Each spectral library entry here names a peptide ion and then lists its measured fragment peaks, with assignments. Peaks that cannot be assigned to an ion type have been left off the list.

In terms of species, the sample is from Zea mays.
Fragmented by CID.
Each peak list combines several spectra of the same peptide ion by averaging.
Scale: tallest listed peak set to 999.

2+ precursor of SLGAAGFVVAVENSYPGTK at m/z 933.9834
402.227   999 y4
1164.579   902 y11
1065.506   839 y10
604.301   807 b7
994.477   779 y9
895.401   752 y8
703.373   629 b8
802.438   456 b9
1263.652   438 y12
565.290   416 y5
873.474   355 b10
685.354   354 b8-H2O
766.367   299 y7
774.439   293 a9
586.284   290 b7-H2O
329.179   244 b4
576.305   207 a7
301.179   177 a4
439.218   174 b6-H2O
457.235   154 b6
784.432   145 b9-H2O
Certainty: 99%

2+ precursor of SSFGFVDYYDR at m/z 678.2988
830.356   999 y6
731.289   954 y5
1034.443   849 y8
977.423   431 y7
616.263   407 y4
1181.512   158 y9
498.227   130 a5
379.155   120 b4
453.202   109 y3
304.124   92 b3-H2O
352.159   88 int(FGF)
591.259   87 y9^2+
526.221   80 b5
361.143   66 b4-H2O
508.213   56 b5-H2O
322.135   44 b3
290.139   38 y2
451.226   34 int(FGFV)
669.284   31 precursor-H2O^2+
439.189   26 int(SFGF)
Certainty: 99%

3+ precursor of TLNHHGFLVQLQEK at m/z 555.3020
744.415   999 y6
645.347   965 y5
725.371   749 y12^2+
807.380   697 b7
920.464   449 b8
660.311   398 b6
668.352   354 y11^2+
517.289   351 y4
460.730   337 b8^2+
404.196   314 b7^2+
628.322   312 y5-NH3
782.418   294 y13^2+ iso1
857.494   283 y7
461.239   281 b8^2+ iso1
627.331   267 y5-H2O
781.912   248 y13^2+
574.296   216 b10^2+
717.367   206 y12-NH3^2+ iso1
521.613   200 y13^3+
603.297   195 b5
1019.528   176 b9
1062.581   174 y9 iso1
716.863   160 y12-NH3^2+
389.166   156 int(NHH)
1061.591   142 y9
387.188   141 y3-NH3
518.286   132 y4 iso1
599.824   128 y10^2+
Certainty: 99%